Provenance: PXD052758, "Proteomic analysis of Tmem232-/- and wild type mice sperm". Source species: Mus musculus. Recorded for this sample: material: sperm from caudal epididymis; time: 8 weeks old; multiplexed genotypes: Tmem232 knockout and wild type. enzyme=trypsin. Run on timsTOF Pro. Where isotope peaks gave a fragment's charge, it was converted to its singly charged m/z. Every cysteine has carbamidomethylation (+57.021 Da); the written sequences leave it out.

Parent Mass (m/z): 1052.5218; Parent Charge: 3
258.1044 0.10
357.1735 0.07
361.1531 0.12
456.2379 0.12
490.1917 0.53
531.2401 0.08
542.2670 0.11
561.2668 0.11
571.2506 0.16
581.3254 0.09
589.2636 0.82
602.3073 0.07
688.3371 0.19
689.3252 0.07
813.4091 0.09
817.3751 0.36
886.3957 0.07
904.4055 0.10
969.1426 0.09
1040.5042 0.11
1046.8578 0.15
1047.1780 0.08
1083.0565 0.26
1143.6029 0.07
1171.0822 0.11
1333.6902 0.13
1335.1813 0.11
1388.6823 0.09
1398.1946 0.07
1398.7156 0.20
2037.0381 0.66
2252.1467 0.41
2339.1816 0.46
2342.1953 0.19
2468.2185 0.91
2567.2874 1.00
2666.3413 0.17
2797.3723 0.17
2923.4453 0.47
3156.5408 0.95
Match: TMQEVVESSQPALVEAFSALDKEDTGFVK
Probability correct: 90%
Elemental formula: C138H219N33O49S; Bonds covered: 9 of 28; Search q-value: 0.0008; Protein: EF-hand calcium-binding domain-containing protein 6 (Efcab6, Q6P1E8); Location: 1079-1107; Observed mass: 3154.544 Da
Labelled peaks: 357.1735 (QEV internal); 361.1531 (b_3); 490.1917 (b_4); 561.2668 (a_5); 571.2506 (b_5-H2O); 581.3254 (PALVEA internal); 589.2636 (b_5); 688.3371 (b_6); 817.3751 (b_7); 886.3957 (b_8-H2O); 904.4055 (b_8); 1046.8578 (precursor-NH3+++); 1083.0565 (y_20++); 1333.6902 (y_25++); 1398.1946 (y_26++); 2037.0381 (y_19); 2252.1467 (y_21); 2339.1816 (y_22); 2468.2185 (y_23); 2567.2874 (y_24); 2666.3413 (y_25); 2923.4453 (y_27)